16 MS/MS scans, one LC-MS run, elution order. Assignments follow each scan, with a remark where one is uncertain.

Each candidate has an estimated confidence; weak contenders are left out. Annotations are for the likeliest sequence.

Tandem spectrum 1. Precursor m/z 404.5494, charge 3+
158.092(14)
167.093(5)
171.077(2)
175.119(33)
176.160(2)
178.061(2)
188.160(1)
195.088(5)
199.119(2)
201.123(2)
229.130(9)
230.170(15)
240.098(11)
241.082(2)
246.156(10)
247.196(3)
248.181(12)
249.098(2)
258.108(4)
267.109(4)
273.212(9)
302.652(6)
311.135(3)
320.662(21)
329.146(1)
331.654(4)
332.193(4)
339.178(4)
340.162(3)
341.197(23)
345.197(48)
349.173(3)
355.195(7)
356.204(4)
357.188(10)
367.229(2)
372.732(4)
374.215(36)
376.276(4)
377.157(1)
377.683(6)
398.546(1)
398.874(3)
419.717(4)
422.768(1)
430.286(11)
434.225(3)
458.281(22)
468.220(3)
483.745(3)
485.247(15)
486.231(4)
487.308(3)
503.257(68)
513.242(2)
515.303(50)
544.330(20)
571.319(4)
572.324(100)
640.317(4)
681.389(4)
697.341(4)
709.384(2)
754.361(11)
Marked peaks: b4 572.32 | y4 503.26 | b3 515.30 | b1 345.20 | y3 374.22 | y1 175.12 | b2 458.28 | y5(2+) 320.66 | a4 544.33 | intact tag 230.17 | y4-H2O 485.25 | y1-NH3 158.09 | y7 754.36 | a2 430.29 | int EQ-H2O 240.10 | y2 246.16 | y3-NH3 357.19 | y2-NH3 229.13 | b5(2+) 355.20 | y7(2+) 377.68 | int GH-CO 167.09 | int GH 195.09 | int HE 267.11 | y5 640.32 | int EQ 258.11 | b6(2+) 419.72 | a5 681.39 | y4-NH3 486.23 | y6 697.34 | y3-H2O 356.20 | prec-NH3(3+) 398.87 | a3 487.31 | y6(2+) 349.17 | int EQA-H2O 311.14 | y8(2+) 434.23 | b7(2+) 483.75 | b5 709.38 | int HE-H2O 249.10 | prec-H2O(3+) 398.55 | int EQA 329.15
Peptide candidates:
  [TMT6plex]-DLGGHEQAR | 0.99

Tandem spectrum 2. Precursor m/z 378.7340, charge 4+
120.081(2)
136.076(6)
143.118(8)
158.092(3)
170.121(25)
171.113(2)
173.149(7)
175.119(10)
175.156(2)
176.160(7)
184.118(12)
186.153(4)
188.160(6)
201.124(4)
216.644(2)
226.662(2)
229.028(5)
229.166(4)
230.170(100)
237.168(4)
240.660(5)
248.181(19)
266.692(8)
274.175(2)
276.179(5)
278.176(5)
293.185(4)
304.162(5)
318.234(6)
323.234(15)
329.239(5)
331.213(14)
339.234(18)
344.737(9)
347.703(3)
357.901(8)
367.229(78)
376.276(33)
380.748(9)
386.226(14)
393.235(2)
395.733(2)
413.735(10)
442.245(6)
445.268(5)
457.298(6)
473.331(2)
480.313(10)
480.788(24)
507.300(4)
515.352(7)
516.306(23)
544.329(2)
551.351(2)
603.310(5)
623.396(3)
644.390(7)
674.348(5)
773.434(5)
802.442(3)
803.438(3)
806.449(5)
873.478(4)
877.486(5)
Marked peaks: intact tag 230.17 | b1 367.23 | y1 376.28 | y6(2+) 480.79 | y7(2+) 516.31 | a1 339.23 | y3(2+) 331.21 | b1(2+) 184.12 | b2 480.31 | y2(2+) 266.69 | int AV-CO 143.12 | y2-NH3 515.35 | y3-NH3 644.39 | b2(2+) 240.66 | b3(2+) 276.18 | y4-NH3 773.43 | y5(2+) 445.27 | y7-H2O(2+) 507.30 | int AV 171.11 | y4(2+) 395.73 | b3 551.35
Peptide candidates:
  [TMT6plex]-HLAAVEERK[TMT6plex] picked at isotope +1 | 0.99

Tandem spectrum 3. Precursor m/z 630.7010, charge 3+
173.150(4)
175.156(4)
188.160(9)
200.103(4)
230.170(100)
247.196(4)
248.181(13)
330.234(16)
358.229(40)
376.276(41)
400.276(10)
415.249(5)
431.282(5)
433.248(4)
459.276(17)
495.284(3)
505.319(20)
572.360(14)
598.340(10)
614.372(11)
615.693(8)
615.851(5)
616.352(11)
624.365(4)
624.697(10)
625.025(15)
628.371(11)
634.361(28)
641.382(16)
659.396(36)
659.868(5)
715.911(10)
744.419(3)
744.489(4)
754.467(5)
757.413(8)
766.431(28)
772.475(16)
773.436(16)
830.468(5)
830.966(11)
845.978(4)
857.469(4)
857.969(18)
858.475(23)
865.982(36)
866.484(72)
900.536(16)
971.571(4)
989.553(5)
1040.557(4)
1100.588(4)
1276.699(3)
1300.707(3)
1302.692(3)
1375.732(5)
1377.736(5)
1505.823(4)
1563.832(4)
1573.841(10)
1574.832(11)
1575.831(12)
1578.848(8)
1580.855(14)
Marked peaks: intact tag 230.17 | y1 376.28 | b1 358.23 | b4 659.40 | y11(2+) 766.43 | y3 634.36 | y2 505.32 | b2 459.28 | b5 772.48 | a1 330.23 | b4-H2O 641.38 | y4-NH3 773.44 | b6 900.54 | prec-NH3(3+)+i 625.03 | b3 572.36 | y3-H2O 616.35 | b9(2+) 628.37 | prec-NH3(3+) 624.70 | y10(2+) 715.91 | b11(2+) 757.41 | a2 431.28 | y8(2+) 615.85 | b5-H2O 754.47 | y6 989.55 | prec-H2O(3+) 624.37 | b7 971.57 | int QA 200.10 | y7-NH3 1100.59 | y9-NH3 1300.71 | y6(2+) 495.28
Peptide candidates:
  [TMT6plex]-QTLSLQAQREEK[TMT6plex] picked at isotope +1 | 0.99

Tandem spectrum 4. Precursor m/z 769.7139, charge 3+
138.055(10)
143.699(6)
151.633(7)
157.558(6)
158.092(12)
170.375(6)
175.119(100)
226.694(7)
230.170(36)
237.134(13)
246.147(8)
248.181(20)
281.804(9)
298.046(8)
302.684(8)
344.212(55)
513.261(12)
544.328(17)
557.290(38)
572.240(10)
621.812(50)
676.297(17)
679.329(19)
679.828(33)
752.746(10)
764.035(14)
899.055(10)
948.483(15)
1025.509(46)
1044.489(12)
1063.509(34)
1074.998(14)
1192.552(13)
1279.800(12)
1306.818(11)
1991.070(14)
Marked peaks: y1 175.12 | b1 344.21 | y11(2+) 621.81 | y9-NH3 1025.51 | y10(2+) 557.29 | intact tag 230.17 | b8 1063.51 | y12(2+)+i 679.83 | y12(2+) 679.33 | b3 544.33 | y6 676.30 | b7 948.48 | b9 1192.55 | y9-NH3(2+) 513.26 | y1-NH3 158.09 | y5-NH3 572.24
Peptide candidates:
  [TMT6plex]-NLSSTTDDEAPRLSQNGDR picked at isotope +2 | 0.90

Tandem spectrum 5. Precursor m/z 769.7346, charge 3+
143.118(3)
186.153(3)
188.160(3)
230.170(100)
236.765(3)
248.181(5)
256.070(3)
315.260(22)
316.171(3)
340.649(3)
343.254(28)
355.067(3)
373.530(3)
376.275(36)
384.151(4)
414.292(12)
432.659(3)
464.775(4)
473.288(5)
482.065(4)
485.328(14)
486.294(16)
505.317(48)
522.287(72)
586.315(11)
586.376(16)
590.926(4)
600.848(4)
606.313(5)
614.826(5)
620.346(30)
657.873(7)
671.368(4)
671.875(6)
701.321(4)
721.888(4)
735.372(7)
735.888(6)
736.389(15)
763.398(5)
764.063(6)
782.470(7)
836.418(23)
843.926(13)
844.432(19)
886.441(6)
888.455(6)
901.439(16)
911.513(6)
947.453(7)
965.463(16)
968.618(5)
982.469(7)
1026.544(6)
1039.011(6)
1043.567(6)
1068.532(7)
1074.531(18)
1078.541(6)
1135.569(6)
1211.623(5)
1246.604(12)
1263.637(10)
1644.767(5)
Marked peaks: intact tag 230.17 | b8(2+) 522.29 | y2 505.32 | y1 376.28 | y3 620.35 | b1 343.25 | y5 836.42 | a1 315.26 | b14(2+)+i 844.43 | b4 586.38 | y6 965.46 | b15(2+) 901.44 | b12(2+)+i 736.39 | b3 485.33 | b14(2+) 843.93 | y9-NH3 1246.60 | b2 414.29 | b9(2+) 586.32 | y9 1263.64 | b6-NH3 782.47 | y4 735.37 | y16(2+) 982.47 | y6-H2O 947.45 | b8-NH3 1026.54 | b7-NH3 911.51 | b12(2+) 735.89 | y7 1078.54 | y8 1135.57 | b8 1043.57 | b11(2+)+i 671.88 | prec-H2O(3+) 763.40 | b10-NH3 1211.62 | b10(2+) 614.83 | b10-NH3(2+) 606.31 | b11(2+) 671.37 | b7(2+) 464.78
Peptide candidates:
  [TMT6plex]-LAATGREDQGIETDDEK[TMT6plex] picked at isotope +1 | 0.99

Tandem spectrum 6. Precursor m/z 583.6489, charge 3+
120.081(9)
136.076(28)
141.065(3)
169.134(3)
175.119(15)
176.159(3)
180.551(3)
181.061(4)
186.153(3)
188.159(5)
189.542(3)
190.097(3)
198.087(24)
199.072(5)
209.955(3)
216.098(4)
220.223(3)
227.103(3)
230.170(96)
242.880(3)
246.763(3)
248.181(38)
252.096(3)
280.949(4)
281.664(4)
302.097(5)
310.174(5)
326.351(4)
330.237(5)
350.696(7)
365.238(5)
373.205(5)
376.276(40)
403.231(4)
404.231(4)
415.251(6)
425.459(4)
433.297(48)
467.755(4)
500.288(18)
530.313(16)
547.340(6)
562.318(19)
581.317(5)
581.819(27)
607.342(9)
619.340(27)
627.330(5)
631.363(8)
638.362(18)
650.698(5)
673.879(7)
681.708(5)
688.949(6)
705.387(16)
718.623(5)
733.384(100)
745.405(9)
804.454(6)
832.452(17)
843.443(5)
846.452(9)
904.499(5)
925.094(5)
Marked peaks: b5 733.38 | intact tag 230.17 | y2 433.30 | y1 376.28 | b4 619.34 | int TN-H2O 198.09 | b3 562.32 | b6 832.45 | y3 530.31 | a5 705.39 | y5 745.41 | y6 846.45 | immonium F 120.08 | y4 631.36 | b2 415.25 | a6 804.45 | int TD[Dehydrated] 199.07 | a1 330.24 | y5(2+) 373.21 | int TD[Dehydrated]-H2O 181.06 | int TN 216.10
Peptide candidates:
  [TMT6plex]-QGFGNVATNTD[Dehydrated]GK[TMT6plex] | 0.90

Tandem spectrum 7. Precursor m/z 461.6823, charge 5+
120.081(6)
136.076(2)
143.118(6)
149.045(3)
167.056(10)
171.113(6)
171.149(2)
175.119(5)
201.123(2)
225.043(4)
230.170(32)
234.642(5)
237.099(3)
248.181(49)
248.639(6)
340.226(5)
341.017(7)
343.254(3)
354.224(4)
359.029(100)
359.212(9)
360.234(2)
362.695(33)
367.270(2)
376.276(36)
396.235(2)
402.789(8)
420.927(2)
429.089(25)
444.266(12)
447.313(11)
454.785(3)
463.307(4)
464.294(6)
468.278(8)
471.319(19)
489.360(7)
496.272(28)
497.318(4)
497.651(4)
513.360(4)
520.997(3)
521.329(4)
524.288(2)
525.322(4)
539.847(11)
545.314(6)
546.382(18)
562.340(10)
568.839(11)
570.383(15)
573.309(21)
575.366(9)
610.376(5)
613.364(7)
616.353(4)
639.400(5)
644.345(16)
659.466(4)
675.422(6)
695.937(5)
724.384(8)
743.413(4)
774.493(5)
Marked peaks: y1 376.28 | intact tag 230.17 | b3 573.31 | y4(2+) 471.32 | b4 644.35 | b2 444.27 | y5(2+) 539.85 | y6(2+) 575.37 | y3(2+) 402.79 | y8(3+) 464.29 | a3 545.31 | y7(2+) 639.40 | y8(2+) 695.94 | a4 616.35 | y10(3+)+i 521.33 | y9(3+)+i 497.65 | y9(3+) 497.32 | b5 743.41 | y10(3+) 521.00 | y5(3+) 360.23 | y2(2+) 367.27 | b13(3+) 524.29
Peptide candidates:
  [TMT6plex]-VDEAVAVLQAHHAK[TMT6plex]K[TMT6plex] picked at isotope +1 | 0.99

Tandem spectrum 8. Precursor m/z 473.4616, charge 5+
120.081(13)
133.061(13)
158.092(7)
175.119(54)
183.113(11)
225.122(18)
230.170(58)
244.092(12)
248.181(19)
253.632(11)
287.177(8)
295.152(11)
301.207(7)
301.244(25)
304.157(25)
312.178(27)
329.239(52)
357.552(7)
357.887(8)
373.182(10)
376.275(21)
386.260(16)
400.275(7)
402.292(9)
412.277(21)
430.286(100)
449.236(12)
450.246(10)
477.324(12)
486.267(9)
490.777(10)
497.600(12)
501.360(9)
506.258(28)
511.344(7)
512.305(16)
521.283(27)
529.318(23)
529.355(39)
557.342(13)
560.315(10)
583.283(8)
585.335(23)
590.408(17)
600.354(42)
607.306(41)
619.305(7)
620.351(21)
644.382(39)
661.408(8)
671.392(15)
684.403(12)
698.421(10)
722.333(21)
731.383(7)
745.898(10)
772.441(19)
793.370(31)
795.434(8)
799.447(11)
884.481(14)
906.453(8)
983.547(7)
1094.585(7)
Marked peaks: b2 430.29 | intact tag 230.17 | y1 175.12 | b1 329.24 | y5 607.31 | b4 644.38 | b3 529.36 | y7 793.37 | y4 506.26 | y2 312.18 | a1 301.24 | y5(2+) 304.16 | b2-H2O 412.28 | y6 722.33 | b5 772.44 | y3(2+) 225.12 | int DQ 244.09 | y13(3+) 497.60 | y3 449.24 | y2-NH3 295.15 | y4(2+) 253.63 | int TDR 373.18 | y13(2+) 745.90 | a3 501.36 | a2 402.29 | int TDRL 486.27 | y8 906.45 | y14(2+) 795.43 | b3-H2O 511.34 | y1-NH3 158.09
Peptide candidates:
  [TMT6plex]-VTVDQVTDRLVIADTGHHR picked at isotope +2 | 0.99

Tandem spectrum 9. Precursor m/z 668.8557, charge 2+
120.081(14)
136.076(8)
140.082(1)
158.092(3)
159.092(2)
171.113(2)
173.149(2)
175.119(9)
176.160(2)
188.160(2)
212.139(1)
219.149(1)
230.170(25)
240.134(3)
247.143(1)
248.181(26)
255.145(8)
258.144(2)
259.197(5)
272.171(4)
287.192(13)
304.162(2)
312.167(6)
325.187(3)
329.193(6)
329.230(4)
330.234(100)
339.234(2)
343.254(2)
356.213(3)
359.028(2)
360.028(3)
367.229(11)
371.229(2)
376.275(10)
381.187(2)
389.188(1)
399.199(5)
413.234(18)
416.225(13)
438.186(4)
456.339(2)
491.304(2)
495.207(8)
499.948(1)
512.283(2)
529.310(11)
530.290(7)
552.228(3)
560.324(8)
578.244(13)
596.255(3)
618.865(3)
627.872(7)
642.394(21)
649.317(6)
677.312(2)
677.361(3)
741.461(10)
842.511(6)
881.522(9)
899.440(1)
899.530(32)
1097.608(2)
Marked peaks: y9 899.53 | intact tag 230.17 | y6 642.39 | b4-H2O 578.24 | y4 416.23 | b1 287.19 | y5 529.31 | y7 741.46 | y9-H2O 881.52 | y1 175.12 | y2-NH3 255.15 | b3 495.21 | y3-NH3 312.17 | y3 329.19 | y8 842.51 | y4-NH3 399.20 | a1 259.20 | y2 272.17 | b2 438.19 | b4 596.26 | int GTV-H2O 240.13 | y1-NH3 158.09 | int GTVL 371.23 | b5-H2O 677.31 | y5-NH3 512.28 | int GTV 258.14
Peptide candidates:
  [TMT6plex]-GC[Trioxidation]GTVLLSGPR | 0.90

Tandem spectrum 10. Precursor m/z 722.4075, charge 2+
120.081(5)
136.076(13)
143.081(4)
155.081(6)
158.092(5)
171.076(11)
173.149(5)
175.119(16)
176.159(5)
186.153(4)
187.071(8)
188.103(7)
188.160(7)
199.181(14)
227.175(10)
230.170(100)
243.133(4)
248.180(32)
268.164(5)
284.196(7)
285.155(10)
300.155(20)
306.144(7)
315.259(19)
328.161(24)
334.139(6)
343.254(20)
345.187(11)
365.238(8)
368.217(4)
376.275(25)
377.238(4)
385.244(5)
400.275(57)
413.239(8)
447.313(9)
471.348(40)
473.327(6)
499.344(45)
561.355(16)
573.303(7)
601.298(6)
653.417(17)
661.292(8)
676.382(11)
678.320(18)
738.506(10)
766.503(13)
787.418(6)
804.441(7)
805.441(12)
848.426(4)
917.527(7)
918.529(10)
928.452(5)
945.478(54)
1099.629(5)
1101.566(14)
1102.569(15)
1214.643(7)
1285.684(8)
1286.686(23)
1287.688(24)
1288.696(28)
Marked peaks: intact tag 230.17 | b2 400.28 | y9 945.48 | b3 499.34 | a3 471.35 | y3-NH3 328.16 | b1 343.25 | a1 315.26 | y6 678.32 | b5 653.42 | y1 175.12 | y11+i 1102.57 | y11 1101.57 | b6 766.50 | immonium Y 136.08 | int P[Oxidation]G 171.08 | y3 345.19 | a6 738.51 | y6-NH3 661.29 | int P[Oxidation]GY 334.14 | int PGLP[Oxidation]GY 601.30 | int PG 155.08 | y9-NH3 928.45 | int PGL 268.16 | y1-NH3 158.09 | b9 1099.63 | y8 848.43 | int P[Oxidation]G-CO 143.08
Peptide candidates:
  [TMT6plex]-LGVPGLP[Oxidation]GYP[Oxidation]GR | 0.70

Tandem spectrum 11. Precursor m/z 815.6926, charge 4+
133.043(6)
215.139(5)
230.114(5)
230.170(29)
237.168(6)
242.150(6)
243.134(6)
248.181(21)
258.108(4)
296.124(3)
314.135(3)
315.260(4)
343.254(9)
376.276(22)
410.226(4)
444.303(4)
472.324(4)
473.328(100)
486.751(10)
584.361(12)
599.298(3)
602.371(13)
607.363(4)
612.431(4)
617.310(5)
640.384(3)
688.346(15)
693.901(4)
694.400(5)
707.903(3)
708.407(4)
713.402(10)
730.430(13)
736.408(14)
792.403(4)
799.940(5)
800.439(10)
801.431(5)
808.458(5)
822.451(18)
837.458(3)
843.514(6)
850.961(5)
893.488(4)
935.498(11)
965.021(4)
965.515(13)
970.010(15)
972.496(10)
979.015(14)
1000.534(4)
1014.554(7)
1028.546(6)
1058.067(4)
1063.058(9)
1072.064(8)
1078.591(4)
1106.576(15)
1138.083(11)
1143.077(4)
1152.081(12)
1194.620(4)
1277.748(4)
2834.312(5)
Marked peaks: y2 473.33 | intact tag 230.17 | y1 376.28 | b12(2+) 822.45 | b15-H2O(2+) 970.01 | b15(2+) 979.02 | b4 736.41 | b6 965.52 | y3 602.37 | y4 730.43 | b18(2+) 1152.08 | y3-H2O 584.36 | b14(2+) 935.50 | y4-NH3 713.40 | b17-H2O(2+) 1063.06 | b1 343.25 | b17(2+) 1072.06 | int QI 242.15 | y2(2+) 237.17 | b16(2+) 1028.55 | y5 843.51 | immonium C(cam) 133.04 | int TQ 230.11 | b3 607.36 | int QE 258.11 | b2 444.30 | b7 1078.59 | b18-H2O(2+) 1143.08 | a1 315.26 | int PES 314.14 | int PES-H2O 296.12 | b5 837.46
Peptide candidates:
  [TMT6plex]-ITYETQISPRPQPESVSC[Carbamidomethyl]ILQEPK[TMT6plex] picked at isotope +1 | 0.99

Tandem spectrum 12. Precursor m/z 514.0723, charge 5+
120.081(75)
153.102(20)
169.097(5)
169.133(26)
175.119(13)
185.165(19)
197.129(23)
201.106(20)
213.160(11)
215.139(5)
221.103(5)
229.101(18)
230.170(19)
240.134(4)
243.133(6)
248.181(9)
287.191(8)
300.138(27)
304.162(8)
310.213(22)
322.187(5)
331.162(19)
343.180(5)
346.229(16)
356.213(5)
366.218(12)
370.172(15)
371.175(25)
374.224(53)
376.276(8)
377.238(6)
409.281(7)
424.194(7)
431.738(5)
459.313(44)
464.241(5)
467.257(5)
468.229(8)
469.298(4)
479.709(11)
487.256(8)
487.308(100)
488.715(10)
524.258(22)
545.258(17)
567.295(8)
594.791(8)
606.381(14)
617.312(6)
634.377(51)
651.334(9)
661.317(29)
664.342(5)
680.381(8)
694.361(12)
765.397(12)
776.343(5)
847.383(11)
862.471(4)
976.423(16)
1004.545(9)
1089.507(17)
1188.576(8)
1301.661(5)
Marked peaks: b3 487.31 | immonium F 120.08 | b2 374.22 | b4 634.38 | a3 459.31 | y5-CH4SO 661.32 | int PMA 300.14 | int PMAA 371.18 | y4-CH4SO 524.26 | int PVL 310.21 | intact tag 230.17 | y9-CH4SO 1089.51 | a2 346.23 | y8-CH4SO 976.42 | a4 606.38 | y1 175.12 | y7-CH4SO 847.38 | b8 1004.55 | y2 304.16 | int PMAAPV 567.30 | y10-CH4SO 1188.58 | b1 287.19 | int PMAAP 468.23 | int PVLV 409.28 | y11-CH4SO 1301.66 | y6-CH4SO 776.34 | b2-H2O 356.21 | b6 862.47 | b3-H2O 469.30 | int AAP 240.13
Peptide candidates:
  [TMT6plex]-GSLFPMAAPVLVIEADHHM[Oxidation]ER picked at isotope +1 | 0.80
  [TMT6plex]-GSLFPMAAP[Oxidation]VLVIEADHHMER picked at isotope +1 | 0.05
The site of the modification is ambiguous.

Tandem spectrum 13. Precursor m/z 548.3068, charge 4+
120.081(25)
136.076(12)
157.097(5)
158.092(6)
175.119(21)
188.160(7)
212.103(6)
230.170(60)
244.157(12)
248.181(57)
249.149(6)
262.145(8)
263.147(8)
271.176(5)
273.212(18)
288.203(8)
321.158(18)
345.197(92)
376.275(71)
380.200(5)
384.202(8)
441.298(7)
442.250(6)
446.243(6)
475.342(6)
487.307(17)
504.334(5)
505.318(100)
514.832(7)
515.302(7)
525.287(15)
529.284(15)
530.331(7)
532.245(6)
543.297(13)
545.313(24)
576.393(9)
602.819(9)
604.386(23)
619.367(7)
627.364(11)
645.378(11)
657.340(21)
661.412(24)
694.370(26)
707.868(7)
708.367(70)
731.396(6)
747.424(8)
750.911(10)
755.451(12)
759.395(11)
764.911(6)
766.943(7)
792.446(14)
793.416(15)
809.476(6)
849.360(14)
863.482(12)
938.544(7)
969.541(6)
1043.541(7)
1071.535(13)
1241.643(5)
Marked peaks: y2 505.32 | b1 345.20 | y1 376.28 | b10(2+) 708.37 | intact tag 230.17 | immonium F 120.08 | y4 661.41 | y3 604.39 | b4 657.34 | y2-H2O 487.31 | b7(2+) 529.28 | b3-H2O 525.29 | b12(2+) 793.42 | b3 543.30 | y2-H2O(2+) 244.16 | int PFRFPN 759.40 | b8(2+) 602.82 | a3 515.30 | y11(2+) 766.94 | int NP 212.10 | b2 442.25 | b11(2+) 764.91 | int GV 157.10
Peptide candidates:
  [TMT6plex]-DPTNPFRFPNIGVEK[TMT6plex] picked at isotope +1 | 0.99

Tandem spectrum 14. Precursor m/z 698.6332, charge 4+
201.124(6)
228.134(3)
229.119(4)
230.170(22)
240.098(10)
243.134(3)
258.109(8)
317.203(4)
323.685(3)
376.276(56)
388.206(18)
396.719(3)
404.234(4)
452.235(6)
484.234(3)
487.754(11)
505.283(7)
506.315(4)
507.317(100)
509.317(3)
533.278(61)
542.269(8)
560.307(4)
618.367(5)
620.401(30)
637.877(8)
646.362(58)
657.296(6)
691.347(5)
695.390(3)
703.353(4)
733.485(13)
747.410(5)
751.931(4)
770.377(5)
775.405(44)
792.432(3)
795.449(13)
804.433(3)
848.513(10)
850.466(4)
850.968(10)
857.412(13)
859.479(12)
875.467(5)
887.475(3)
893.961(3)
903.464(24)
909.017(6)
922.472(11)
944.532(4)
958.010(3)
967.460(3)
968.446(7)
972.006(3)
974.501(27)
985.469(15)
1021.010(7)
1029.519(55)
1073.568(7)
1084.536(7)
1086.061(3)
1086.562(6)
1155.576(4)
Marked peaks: y2 507.32 | b3 533.28 | b4 646.36 | y1 376.28 | b17(2+) 1029.52 | b5 775.41 | y3 620.40 | b7 974.50 | b6 903.46 | intact tag 230.17 | y12(2+) 795.45 | y4 733.49 | y13(2+) 859.48 | b15(2+) 922.47 | y13-NH3(2+) 850.97 | y5 848.51 | int EQ-H2O 240.10 | y9(2+) 637.88 | int EQ 258.11 | b8 1073.57 | a3 505.28 | b17-NH3(2+) 1021.01 | b18(2+)+i 1086.56 | int SL 201.12 | y14(2+) 909.02 | a4 618.37 | a5 747.41 | a6 875.47 | b2 404.23 | y13-H2O(2+) 850.47 | y11(2+) 751.93 | b1 317.20 | int LD 229.12 | y15(2+) 944.53 | b14(2+) 893.96 | b16(2+) 972.01 | b18(2+) 1086.06 | int EI 243.13 | y10(2+) 695.39 | int VQ 228.13
Peptide candidates:
  [TMT6plex]-SSEIEQAVQSLDRNGVDLLMK[TMT6plex] picked at isotope +1 | 0.99

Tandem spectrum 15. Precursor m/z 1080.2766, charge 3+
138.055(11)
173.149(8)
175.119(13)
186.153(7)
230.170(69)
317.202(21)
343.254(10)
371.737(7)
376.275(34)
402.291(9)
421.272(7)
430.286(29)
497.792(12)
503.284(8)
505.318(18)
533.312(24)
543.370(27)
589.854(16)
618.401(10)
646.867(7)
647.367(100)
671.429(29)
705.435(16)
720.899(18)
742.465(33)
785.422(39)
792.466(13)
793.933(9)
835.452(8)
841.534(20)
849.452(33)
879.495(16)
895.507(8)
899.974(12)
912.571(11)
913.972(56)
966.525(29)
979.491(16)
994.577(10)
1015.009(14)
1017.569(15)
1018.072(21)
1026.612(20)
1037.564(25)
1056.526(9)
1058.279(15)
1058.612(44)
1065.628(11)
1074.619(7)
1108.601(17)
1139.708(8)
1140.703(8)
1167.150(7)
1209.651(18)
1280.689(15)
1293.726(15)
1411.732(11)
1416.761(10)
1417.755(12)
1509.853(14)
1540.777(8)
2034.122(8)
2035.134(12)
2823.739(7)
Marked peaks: intact tag 230.17 | prec-CH4SO(3+)+i 1058.61 | b5 742.47 | b2 430.29 | b4 671.43 | b3 543.37 | b1 317.20 | b8 1026.61 | b6 841.53 | prec-CH4SO(3+) 1058.28 | y1 175.12 | y17-CH4SO+i 2035.13 | y14-CH4SO+i 1417.76 | b7 912.57 | y14-CH4SO 1416.76 | a2 402.29 | y17-CH4SO 2034.12
Peptide candidates:
  [TMT6plex]-SLLQAVANLPYK[TMT6plex]GGNTLTGM[Oxidation]ALNFIR picked at isotope +2 | 0.30
  [TMT6plex]-SLLQAVANLPYK[TMT6plex]GGN[Deamidated]TLTGM[Oxidation]ALNFIR picked at isotope +1 | 0.25
  [TMT6plex]-SLLQAVANLPYK[TMT6plex]GGNTLTGM[Oxidation]ALN[Deamidated]FIR picked at isotope +1 | 0.25
Deamidation and a 13C precursor both add about 1 Da.

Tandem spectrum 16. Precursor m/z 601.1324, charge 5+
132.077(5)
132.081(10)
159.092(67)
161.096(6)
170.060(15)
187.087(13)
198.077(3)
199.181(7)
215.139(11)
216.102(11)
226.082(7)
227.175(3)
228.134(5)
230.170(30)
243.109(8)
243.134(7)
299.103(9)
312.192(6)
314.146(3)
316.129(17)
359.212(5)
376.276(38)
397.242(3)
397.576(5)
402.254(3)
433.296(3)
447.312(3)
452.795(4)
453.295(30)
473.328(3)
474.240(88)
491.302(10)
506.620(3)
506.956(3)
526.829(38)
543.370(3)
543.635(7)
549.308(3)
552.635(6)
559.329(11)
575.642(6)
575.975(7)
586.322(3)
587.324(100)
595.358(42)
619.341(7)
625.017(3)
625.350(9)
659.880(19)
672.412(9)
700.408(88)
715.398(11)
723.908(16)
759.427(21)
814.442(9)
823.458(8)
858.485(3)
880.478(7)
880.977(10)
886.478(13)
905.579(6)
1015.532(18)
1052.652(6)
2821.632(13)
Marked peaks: b3 587.32 | b4 700.41 | b2 474.24 | immonium W 159.09 | y6(2+) 595.36 | y5(2+) 526.83 | y1 376.28 | y4(2+) 453.30 | intact tag 230.17 | y9(2+) 759.43 | y7(2+) 659.88 | b6 1015.53 | int WE 316.13 | y8(2+) 723.91 | y8-NH3(2+) 715.40 | int EL-CO 215.14 | a3 559.33 | y11(2+)+i 880.98 | y2 491.30 | a4 672.41 | y12(3+)+i 625.35 | int NQ 243.11 | y10(2+) 823.46 | y11(2+) 880.48 | int LI-CO 199.18 | int EL 243.13 | y5 1052.65 | y4 905.58 | b1 359.21 | y6(3+)+i 397.58 | int LN 228.13 | y6(3+) 397.24 | int NQA 314.15 | y12(3+) 625.02 | y9(3+)+i 506.96 | y10(3+) 549.31 | y9(3+) 506.62 | int LI 227.18
Peptide candidates:
  [TMT6plex]-EDLIWELLNQAQEHFGK[TMT6plex]DK[TMT6plex] picked at isotope +1 | 0.85
  [TMT6plex]-EDLIWELLN[Deamidated]QAQEHFGK[TMT6plex]DK[TMT6plex] | 0.15
Deamidation and a 13C precursor both add about 1 Da.

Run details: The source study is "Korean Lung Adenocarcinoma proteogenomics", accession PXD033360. The biological source of the sample is Homo sapiens. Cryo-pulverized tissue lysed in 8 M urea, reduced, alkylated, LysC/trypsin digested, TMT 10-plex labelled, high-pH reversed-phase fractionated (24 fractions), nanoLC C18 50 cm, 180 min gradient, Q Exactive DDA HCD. The sample: material: lung tissue; clinical group: never-smoker lung adenocarcinoma without EGFR or ALK alteration; extract: tryptic peptides, high-pH reversed-phase fraction, global proteome; fraction: 17. Protease for the digest: trypsin. The instrument in this experiment was Q Exactive; ions were fragmented by HCD.